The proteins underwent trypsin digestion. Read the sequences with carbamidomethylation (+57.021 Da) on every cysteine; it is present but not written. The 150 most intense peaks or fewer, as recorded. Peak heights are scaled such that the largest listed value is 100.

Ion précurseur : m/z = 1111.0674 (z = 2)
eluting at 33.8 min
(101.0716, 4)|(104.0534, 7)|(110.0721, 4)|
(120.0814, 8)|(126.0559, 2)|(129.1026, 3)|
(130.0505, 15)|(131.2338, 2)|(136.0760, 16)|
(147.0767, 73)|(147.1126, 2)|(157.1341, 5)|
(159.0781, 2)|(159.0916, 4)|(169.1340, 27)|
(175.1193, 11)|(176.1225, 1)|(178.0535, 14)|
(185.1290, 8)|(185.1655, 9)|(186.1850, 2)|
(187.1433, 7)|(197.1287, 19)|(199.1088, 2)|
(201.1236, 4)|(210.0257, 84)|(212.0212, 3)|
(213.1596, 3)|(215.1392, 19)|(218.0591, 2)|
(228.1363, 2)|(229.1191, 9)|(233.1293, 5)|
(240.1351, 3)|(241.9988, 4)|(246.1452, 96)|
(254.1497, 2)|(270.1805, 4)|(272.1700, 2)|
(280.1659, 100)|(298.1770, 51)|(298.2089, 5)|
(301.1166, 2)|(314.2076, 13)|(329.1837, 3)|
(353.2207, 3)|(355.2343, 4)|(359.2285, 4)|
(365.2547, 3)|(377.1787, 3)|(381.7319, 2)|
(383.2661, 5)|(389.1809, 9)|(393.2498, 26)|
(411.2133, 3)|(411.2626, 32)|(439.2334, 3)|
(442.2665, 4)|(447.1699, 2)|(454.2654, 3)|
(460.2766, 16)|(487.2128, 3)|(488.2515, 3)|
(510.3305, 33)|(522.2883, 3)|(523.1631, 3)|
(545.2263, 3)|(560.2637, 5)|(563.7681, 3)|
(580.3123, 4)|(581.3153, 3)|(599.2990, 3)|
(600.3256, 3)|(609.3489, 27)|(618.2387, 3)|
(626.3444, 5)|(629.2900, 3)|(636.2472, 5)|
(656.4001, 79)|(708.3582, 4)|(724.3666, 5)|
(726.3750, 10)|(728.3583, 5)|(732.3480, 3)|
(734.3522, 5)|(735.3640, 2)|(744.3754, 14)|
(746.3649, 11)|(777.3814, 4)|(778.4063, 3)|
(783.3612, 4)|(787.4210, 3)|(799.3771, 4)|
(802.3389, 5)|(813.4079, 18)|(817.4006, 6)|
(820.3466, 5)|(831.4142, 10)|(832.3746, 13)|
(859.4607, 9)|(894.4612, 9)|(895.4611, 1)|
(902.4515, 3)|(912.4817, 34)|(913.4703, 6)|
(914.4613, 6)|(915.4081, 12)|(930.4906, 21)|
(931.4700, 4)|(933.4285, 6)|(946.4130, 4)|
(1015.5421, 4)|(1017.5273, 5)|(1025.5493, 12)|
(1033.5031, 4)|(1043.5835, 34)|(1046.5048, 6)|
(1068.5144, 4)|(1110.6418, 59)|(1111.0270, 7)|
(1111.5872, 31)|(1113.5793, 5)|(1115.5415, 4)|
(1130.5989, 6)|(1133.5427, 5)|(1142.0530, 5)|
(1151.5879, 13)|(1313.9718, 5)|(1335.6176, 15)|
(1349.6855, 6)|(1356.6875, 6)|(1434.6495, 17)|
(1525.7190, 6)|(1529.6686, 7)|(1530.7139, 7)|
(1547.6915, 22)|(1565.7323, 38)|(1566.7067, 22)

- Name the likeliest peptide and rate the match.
  AIIGSSSQSVLSSCGMPVTIVQ
Posterior probability: 0.99

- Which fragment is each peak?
  280.1659 [internal PVT-H2O], 246.1452 [y2], 656.4001 [y6], 147.0767 [y1], 298.1770 [internal PVT], 1565.7323 [b16], 912.4817 [b10-H2O], 1043.5835 [b11], 510.3305 [internal PVTIV], 411.2626 [internal PVTI], 930.4906 [b10], 813.4079 [b9-H2O], 460.2766 [y4], 130.0505 [y1-NH3], 314.2076 [internal VTI], 726.3750 [b8-H2O], 831.4142 [b9], 229.1191 [y2-NH3], 185.1290 [b2], 104.0534 [imm(M)], 913.4703 [b10-NH3], 1130.5989 [b12], 298.2089 [b3], 1113.5793 [b12-NH3], 157.1341 [a2], 442.2665 [b5], 101.0716 [imm(Q)], 355.2343 [b4], 359.2285 [y3], 228.1363 [y2-H2O]

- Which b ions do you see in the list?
  b2, b3, b4, b5, b9, b10, b11, b12 and b16.

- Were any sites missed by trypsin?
  No.

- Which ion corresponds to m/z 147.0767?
  m/z 147.0767 corresponds to y1, i.e. the last residue (Q), charge 1+.